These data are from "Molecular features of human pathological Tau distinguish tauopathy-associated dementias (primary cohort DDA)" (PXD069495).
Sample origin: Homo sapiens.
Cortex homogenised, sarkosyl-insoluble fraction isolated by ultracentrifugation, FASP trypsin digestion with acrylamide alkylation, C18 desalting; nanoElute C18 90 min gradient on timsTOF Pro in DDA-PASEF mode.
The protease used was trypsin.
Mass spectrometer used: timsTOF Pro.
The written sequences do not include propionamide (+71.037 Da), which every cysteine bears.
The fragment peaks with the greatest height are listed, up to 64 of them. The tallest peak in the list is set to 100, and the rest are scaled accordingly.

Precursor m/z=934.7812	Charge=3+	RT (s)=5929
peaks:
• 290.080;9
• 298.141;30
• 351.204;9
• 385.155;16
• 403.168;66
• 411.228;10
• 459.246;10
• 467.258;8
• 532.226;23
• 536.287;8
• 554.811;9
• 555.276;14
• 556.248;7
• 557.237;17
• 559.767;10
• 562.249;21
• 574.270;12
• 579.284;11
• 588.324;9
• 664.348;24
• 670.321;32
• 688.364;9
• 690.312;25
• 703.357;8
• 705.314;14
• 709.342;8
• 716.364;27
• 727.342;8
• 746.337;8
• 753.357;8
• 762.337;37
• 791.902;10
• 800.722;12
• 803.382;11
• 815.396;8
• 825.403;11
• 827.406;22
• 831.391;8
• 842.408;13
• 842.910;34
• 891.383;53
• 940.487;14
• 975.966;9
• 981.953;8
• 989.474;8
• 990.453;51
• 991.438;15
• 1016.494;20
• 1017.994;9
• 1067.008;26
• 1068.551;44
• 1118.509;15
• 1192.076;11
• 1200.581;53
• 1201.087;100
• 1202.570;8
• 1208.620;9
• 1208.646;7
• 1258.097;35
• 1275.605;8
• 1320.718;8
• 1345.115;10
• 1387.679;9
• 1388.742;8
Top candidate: ICDPGLTAFEPEALGNLVEGMDFHR
Confidence in the match: 99%
Close rivals: none
Modifications: only the fixed ones; Molecular formula: C123H188N32O39S2; Theoretical neutral mass: 2801.3153 Da; Mass error: +2.3 ppm; Explained intensity: 60%; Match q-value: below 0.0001; Source protein: Calcium/calmodulin-dependent protein kinase type II subunit delta (CAMK2D, Q13557); Protein positions: 372-396; Measured neutral mass: 2801.322 Da; Order not fixed by the main ion series: P4-G5, P11-A13, L14-L17, F23-R25
Fragment matches: {"290.08": "int CD", "298.14": "int PEA", "385.16": "b3-H2O", "403.17": "b3", "459.25": "y3", "557.24": "b5", "574.27": "y4", "670.32": "b6", "705.31": "y5", "753.36": "b7-H2O", "762.34": "y6", "800.72": "y22+++", "842.41": "b8", "842.91": "y15++", "891.38": "y7", "989.47": "b9", "990.45": "y8", "1016.49": "y18++", "1067.01": "y19++", "1118.51": "b10", "1192.08": "y22-NH3++", "1200.58": "y22++", "1201.09": "y22++ isotope", "1258.10": "y23++", "1345.12": "y24++", "1387.68": "y12"}